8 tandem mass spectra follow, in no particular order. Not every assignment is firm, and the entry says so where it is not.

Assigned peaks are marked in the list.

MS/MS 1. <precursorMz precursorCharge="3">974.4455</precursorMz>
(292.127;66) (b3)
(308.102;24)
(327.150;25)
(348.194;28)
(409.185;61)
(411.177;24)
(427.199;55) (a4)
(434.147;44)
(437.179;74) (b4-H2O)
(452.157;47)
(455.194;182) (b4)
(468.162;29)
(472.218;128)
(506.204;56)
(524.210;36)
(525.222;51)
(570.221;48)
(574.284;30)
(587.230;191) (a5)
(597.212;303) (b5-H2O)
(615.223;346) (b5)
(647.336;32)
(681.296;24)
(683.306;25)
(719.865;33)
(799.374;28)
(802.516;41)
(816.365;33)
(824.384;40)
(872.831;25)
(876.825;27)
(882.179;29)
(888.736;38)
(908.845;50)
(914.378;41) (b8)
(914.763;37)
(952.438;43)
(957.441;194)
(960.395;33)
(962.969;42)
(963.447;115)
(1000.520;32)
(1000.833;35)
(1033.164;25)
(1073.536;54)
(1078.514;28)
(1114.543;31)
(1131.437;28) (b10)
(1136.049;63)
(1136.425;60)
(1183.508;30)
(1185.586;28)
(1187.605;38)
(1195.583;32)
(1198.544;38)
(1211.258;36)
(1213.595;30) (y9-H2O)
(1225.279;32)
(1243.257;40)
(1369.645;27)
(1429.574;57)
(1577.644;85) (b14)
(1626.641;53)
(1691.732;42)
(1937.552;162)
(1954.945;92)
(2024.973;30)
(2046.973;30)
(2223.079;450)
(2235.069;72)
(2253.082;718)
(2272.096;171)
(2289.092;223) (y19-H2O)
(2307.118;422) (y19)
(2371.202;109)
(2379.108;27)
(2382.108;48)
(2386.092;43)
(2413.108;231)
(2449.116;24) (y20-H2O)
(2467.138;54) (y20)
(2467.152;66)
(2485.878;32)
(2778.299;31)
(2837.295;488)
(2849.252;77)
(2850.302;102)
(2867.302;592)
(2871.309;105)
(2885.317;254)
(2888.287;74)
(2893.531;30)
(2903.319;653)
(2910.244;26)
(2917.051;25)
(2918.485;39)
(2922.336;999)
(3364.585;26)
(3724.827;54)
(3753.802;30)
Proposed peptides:
- FGSYC(cam)PTTC(cam)GIADFLSTYQTKVDK(hex), probability 0.40
Precursor neutral mass: 2920.315 Da

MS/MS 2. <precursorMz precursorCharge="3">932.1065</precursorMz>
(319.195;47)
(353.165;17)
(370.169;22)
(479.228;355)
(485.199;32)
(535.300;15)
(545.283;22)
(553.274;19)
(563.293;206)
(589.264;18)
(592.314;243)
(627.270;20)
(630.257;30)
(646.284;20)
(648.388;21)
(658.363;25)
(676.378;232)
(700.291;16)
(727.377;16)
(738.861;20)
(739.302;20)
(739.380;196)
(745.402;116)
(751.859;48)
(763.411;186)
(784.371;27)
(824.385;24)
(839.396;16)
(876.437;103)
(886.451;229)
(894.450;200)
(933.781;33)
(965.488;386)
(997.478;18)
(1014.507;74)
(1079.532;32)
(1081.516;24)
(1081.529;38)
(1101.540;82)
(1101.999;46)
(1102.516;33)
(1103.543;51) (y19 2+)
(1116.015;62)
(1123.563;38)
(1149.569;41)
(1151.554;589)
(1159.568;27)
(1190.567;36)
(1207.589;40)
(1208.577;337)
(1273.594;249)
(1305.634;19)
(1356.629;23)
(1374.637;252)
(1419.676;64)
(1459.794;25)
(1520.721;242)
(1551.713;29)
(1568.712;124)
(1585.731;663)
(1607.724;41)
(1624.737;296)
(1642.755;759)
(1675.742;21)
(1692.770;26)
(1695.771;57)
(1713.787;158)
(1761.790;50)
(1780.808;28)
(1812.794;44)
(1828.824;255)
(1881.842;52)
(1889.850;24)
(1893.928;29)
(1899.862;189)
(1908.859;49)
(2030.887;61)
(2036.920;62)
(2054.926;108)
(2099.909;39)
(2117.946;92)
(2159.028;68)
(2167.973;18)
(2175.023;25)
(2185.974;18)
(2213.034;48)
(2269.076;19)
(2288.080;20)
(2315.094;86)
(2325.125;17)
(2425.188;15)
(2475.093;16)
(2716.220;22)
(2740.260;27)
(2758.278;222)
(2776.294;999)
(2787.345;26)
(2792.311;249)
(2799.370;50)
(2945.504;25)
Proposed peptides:
- VEEDDYPSEELLEDENAINAKRSK selected as M+1, probability 0.35
Precursor neutral mass: 2793.298 Da (M+1 peak)

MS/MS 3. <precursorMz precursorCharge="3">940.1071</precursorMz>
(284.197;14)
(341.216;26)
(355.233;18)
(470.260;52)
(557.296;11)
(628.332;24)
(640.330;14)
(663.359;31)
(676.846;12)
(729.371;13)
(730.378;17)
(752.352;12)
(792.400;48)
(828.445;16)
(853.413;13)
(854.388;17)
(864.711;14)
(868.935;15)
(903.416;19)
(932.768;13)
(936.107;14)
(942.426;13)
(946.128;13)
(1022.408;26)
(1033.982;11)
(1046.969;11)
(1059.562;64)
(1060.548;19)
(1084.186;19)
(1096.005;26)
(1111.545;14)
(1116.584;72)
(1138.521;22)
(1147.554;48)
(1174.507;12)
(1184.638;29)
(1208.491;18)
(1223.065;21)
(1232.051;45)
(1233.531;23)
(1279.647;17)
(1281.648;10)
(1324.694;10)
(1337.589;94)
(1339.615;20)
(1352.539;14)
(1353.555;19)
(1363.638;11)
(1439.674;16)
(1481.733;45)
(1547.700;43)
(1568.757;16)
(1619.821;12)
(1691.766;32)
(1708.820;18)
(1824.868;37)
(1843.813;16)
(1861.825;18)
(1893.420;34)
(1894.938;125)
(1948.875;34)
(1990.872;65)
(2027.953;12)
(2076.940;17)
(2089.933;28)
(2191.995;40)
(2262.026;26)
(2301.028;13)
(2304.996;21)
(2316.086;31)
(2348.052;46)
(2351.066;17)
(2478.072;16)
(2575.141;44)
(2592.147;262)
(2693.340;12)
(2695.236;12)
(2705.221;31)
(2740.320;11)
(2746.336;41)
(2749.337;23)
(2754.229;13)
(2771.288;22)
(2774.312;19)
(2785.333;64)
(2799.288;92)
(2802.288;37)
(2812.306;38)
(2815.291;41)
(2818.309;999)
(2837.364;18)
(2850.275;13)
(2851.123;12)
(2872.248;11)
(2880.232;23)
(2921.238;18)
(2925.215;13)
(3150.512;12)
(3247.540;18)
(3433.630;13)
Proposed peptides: none found
Precursor neutral mass: 2817.299 Da

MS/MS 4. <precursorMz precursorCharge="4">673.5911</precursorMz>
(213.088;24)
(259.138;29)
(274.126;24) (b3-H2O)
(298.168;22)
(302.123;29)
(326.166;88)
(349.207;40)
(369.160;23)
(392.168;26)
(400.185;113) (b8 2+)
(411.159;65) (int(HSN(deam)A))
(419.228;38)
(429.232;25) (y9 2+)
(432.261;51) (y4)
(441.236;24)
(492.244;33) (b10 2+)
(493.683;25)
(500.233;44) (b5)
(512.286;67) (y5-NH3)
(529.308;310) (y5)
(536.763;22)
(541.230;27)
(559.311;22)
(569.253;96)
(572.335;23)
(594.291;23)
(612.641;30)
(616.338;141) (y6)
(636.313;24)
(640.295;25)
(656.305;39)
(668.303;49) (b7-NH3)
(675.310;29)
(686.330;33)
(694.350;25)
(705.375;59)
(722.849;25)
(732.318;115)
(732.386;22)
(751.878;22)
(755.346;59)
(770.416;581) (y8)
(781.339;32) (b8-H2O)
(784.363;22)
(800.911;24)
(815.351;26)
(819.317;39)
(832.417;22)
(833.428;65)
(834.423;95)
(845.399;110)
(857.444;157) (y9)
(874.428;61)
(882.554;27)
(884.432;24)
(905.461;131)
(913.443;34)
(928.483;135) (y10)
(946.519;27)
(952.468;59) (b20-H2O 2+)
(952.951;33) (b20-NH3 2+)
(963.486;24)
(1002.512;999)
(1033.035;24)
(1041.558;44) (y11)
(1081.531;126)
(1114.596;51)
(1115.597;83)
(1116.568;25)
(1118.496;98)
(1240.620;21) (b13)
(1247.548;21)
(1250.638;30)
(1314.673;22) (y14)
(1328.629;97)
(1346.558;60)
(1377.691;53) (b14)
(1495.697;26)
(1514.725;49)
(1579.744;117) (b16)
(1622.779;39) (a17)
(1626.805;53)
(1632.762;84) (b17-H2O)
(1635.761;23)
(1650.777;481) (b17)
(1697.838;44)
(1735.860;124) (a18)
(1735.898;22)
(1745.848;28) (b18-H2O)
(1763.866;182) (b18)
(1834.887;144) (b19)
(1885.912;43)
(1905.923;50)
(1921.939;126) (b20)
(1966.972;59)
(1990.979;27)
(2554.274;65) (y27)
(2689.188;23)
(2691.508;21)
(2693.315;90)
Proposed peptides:
- HPGAHQGNLASGLHSN(deam)AIASPGSPSLGR, probability 0.98
Precursor error: +3.0 ppm
Bonds covered: 14 of 27
Protein match: Tensin-1 (TNS1, Q9HBL0)
Protein's organism: Homo sapiens
Precursor neutral mass: 2690.335 Da

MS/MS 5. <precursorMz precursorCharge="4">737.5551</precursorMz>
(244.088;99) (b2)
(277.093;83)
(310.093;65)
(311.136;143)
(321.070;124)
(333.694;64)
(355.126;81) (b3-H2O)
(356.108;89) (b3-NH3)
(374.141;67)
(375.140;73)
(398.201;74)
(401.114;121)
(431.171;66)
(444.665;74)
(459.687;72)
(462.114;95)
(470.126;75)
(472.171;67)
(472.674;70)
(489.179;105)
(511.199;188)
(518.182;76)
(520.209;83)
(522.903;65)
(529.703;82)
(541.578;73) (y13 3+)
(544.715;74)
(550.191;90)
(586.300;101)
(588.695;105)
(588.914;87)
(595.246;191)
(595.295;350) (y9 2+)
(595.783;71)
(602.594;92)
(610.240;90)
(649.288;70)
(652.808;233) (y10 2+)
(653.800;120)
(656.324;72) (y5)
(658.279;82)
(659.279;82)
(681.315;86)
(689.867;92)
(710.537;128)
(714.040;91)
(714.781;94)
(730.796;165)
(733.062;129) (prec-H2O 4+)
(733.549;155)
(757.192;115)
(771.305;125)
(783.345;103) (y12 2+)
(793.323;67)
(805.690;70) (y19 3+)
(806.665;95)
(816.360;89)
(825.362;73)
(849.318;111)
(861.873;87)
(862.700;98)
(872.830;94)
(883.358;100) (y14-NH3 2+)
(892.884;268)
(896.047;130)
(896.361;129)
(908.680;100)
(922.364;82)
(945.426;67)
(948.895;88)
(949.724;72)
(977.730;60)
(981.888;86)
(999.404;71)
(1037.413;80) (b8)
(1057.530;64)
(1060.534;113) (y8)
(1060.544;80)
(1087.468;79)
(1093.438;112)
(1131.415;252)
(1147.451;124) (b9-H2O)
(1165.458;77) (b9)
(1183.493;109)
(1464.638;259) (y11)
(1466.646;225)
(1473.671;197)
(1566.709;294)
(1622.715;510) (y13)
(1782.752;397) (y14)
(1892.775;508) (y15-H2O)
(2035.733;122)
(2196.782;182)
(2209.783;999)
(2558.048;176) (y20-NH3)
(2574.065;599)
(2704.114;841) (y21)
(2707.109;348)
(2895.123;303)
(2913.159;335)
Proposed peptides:
- DQEC(cam)DKFNQC(cam)GTC(cam)N(deam)EFKEC(cam)HAIR, probability 0.98
Precursor error: +4.2 ppm
Bonds covered: 11 of 22
Protein match: Cathepsin Z (CTSZ, Q9UBR2)
Protein's organism: Homo sapiens
Precursor neutral mass: 2946.191 Da

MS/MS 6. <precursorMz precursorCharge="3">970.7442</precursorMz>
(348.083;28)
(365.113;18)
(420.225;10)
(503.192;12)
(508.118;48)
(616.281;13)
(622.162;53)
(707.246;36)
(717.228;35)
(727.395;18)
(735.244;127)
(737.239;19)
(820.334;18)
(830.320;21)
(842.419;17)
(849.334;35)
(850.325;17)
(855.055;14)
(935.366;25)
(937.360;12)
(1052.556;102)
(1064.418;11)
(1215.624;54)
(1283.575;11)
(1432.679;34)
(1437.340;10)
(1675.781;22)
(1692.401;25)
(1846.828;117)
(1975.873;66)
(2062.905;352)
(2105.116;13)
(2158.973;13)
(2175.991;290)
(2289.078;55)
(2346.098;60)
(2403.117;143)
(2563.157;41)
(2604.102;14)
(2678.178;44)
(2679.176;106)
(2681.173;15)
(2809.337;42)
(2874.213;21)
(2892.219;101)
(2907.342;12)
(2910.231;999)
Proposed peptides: unidentified
Precursor neutral mass: 2909.211 Da

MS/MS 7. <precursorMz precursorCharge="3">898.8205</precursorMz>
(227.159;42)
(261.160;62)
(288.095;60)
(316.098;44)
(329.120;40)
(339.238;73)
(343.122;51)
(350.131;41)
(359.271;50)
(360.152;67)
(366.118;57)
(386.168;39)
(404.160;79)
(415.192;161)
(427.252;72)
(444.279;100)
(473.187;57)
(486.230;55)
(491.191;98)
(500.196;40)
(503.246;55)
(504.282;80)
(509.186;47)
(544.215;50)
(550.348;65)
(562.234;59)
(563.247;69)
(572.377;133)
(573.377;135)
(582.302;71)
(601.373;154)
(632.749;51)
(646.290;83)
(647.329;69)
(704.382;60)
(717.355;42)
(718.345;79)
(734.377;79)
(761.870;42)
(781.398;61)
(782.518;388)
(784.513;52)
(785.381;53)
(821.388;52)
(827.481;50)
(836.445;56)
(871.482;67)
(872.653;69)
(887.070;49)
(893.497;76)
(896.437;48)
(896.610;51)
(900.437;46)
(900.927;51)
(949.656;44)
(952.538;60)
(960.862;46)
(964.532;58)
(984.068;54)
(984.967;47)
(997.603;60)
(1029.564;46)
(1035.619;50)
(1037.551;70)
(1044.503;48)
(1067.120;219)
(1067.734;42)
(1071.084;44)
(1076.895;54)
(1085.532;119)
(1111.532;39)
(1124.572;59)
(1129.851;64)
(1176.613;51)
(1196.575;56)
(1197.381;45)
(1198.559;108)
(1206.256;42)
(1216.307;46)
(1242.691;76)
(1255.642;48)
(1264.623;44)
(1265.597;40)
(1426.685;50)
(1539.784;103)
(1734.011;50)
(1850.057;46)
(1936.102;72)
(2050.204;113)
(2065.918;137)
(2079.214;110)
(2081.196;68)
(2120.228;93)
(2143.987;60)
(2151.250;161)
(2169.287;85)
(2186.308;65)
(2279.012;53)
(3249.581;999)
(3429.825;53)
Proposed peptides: none found
Precursor neutral mass: 2693.440 Da

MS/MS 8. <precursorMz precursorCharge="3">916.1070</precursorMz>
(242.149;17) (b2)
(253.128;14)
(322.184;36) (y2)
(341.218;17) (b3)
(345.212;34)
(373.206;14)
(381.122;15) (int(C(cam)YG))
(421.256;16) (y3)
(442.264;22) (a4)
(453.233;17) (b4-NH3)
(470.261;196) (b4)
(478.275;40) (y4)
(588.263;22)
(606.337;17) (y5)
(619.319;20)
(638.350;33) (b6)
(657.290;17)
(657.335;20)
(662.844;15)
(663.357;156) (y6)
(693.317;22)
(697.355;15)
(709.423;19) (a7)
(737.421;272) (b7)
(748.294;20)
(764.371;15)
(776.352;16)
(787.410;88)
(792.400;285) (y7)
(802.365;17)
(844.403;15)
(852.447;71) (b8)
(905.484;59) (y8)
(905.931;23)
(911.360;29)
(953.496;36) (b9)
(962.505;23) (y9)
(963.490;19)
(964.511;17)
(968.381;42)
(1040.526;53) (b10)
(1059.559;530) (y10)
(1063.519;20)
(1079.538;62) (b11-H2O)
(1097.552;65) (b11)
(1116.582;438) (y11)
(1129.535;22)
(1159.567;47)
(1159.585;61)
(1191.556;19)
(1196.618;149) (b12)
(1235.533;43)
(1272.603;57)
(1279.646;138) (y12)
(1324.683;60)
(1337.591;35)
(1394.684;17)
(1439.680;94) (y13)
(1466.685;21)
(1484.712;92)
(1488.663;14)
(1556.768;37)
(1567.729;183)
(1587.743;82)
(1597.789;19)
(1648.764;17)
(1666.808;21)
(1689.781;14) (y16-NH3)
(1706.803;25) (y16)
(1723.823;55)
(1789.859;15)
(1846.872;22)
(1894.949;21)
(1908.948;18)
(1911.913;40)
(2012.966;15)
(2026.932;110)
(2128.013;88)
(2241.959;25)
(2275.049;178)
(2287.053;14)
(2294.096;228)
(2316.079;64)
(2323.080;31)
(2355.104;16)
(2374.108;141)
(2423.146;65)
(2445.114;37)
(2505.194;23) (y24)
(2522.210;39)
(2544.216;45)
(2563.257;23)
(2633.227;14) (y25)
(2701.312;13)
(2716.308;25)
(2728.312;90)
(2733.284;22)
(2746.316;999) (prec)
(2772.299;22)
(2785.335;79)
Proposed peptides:
- LQVEPAVDTSGVQ(-nh3)C(cam)YGPGIEGQGVFR, probability 0.75
Precursor neutral mass: 2745.299 Da

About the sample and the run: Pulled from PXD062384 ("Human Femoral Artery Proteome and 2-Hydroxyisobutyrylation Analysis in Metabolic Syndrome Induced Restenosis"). Origin (species): Homo sapiens. The study examines how metabolic syndrome relates to restenosis after stenting in peripheral arterial disease, profiling the proteome and lysine 2-hydroxyisobutyrylation (Khib) in human femoral artery tissue. Whole-proteome and Khib-modified peptide analyses were performed on restenotic vessels from patients with and without metabolic syndrome. Tissue ground in liquid nitrogen, lysed in Triton X-100 buffer with protease inhibitors, acetone precipitated, trypsin digested, reduced and alkylated, desalted on Strata X SPE; Khib peptide enrichment for the modification analysis; timsTOF Pro LC-MS/MS. Protease for the digest: trypsin. Spectra from timsTOF Pro. Fragments with a clear isotope pattern were recalculated as singly charged ions.